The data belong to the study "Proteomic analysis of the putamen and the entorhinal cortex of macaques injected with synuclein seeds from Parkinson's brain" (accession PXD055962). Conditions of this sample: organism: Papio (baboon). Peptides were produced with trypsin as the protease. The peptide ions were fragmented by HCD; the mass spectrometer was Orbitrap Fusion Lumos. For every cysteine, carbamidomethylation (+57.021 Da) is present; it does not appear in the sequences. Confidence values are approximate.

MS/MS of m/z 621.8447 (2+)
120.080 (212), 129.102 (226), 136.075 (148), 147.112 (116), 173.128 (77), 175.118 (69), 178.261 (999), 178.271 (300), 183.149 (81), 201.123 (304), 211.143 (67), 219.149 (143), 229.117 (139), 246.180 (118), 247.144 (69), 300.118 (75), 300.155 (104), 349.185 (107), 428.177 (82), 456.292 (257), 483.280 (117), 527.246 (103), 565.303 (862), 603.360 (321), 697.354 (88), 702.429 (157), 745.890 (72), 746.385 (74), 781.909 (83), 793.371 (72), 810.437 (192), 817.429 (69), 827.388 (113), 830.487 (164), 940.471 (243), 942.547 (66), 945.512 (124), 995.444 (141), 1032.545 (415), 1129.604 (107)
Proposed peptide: IPSDQVFPIAR 0.99
Mods: none; Calculated mass: 1241.6768 Da; Precursor error: -1.6 ppm; Share of listed intensity explained: 43%; Bonds covered: 8 of 10; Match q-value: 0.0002; Measured neutral mass: 1241.675 Da; Stretches of unproven order: P8-A10
Fragment matches: imm(F) 120.080, y1 175.118, a2 183.149, b2 211.143, internal PSD 300.118, internal PSDQ 428.177, y4 456.292, internal PSDQV 527.246, y10++ 565.303, y5 603.360, y6 702.429, y7 830.487, y8 945.512, y9 1032.545, y10 1129.604
Probable co-eluting peptide: DLKPENILLDEEGHIK (3+), giving y1 147.112, b2 229.117, b6 697.354, b7 810.437, y7 827.388, y8 940.471